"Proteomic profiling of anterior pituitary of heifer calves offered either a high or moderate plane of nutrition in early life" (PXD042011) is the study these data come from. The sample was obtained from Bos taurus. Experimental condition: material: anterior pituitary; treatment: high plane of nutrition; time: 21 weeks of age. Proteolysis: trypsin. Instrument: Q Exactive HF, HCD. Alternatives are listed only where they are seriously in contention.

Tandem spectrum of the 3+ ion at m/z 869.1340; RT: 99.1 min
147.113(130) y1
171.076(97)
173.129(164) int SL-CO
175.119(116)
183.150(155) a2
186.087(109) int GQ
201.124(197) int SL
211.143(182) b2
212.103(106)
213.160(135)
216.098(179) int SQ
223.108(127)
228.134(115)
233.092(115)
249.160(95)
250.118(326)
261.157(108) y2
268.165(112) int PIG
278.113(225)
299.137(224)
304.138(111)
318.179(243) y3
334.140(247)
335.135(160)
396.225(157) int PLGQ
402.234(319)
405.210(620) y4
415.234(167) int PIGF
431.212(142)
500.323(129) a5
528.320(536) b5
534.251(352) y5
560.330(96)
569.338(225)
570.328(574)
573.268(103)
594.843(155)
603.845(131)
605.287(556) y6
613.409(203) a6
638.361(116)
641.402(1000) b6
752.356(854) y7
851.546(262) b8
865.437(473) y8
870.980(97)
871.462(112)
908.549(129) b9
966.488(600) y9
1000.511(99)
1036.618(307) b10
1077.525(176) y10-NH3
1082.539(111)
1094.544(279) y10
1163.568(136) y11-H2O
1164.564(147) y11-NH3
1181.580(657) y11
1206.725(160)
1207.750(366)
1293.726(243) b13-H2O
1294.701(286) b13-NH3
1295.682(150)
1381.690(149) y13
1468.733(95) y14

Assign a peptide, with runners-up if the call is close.
- IPIGFIPLGQTSSLSQTLFAESGNK | confident, 99%

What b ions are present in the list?
b2, b5, b6, b8, b9 and b10.

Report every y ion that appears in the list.
y1, y2, y3, y4, y5, y6, y7, y8, y9, y10, y11, y13 and y14.

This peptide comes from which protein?
Acylglycerol kinase, mitochondrial (AGK, A6QR07), residues 147 to 171.